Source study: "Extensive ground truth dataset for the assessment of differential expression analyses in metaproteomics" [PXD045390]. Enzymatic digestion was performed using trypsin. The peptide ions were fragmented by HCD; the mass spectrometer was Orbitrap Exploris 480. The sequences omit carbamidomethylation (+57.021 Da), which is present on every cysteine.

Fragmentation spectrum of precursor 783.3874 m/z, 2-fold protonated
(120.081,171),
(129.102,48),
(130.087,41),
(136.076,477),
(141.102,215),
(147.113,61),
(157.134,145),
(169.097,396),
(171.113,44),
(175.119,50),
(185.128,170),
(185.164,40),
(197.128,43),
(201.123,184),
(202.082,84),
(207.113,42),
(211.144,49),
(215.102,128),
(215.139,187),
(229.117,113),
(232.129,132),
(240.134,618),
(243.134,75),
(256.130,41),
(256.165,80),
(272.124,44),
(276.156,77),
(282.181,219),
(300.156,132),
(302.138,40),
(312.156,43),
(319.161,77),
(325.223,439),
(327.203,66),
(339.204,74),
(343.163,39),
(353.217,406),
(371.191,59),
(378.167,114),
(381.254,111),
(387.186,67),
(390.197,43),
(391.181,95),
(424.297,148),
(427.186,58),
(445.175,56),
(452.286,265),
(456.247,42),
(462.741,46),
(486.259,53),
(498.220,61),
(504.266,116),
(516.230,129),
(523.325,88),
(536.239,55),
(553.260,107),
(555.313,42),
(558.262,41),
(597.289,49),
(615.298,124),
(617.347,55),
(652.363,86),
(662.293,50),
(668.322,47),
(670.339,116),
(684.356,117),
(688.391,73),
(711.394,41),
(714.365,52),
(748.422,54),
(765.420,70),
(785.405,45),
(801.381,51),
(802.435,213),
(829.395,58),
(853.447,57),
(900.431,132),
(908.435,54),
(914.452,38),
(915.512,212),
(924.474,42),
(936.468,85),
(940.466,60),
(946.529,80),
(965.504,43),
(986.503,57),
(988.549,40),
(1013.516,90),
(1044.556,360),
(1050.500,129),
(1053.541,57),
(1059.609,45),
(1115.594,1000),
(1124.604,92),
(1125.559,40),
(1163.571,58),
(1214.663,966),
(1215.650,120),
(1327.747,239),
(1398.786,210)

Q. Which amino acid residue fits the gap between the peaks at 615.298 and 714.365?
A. The gap comes to 99.067. The residue that fits is valine (V), residue mass 99.068.

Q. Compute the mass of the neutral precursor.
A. It is 1564.760 Da, since (m/z − 1.00728) × 2 gives that value.

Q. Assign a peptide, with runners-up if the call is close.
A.
- EVTDAVVDAIYASNV, probability 0.99

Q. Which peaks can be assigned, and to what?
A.
imm Y 136.08
a2 201.12
y2-NH3 215.10
b2 229.12
y2 232.13
y3-NH3 302.14
b3-H2O 312.16
y3 319.16
y4 390.20
b4-H2O 427.19
b5-H2O 498.22
b5 516.23
y5-NH3 536.24
y5 553.26
b6-H2O 597.29
b6 615.30
b7 714.37
b8 829.40
b9 900.43
b10 1013.52
Another precursor seems to contribute: APAIVAEINALLDEK (2+, m/z 783.94): y1 147.11, b2 169.10, b3 240.13, y2 276.16, b4 353.22, y3 391.18, b5 452.29, y4 504.27, b6 523.33, y5 617.35, b7 652.36, y6 688.39, y7 802.44, y8 915.51, y9 1044.56, y10 1115.59, y11 1214.66, y12 1327.75, y13 1398.79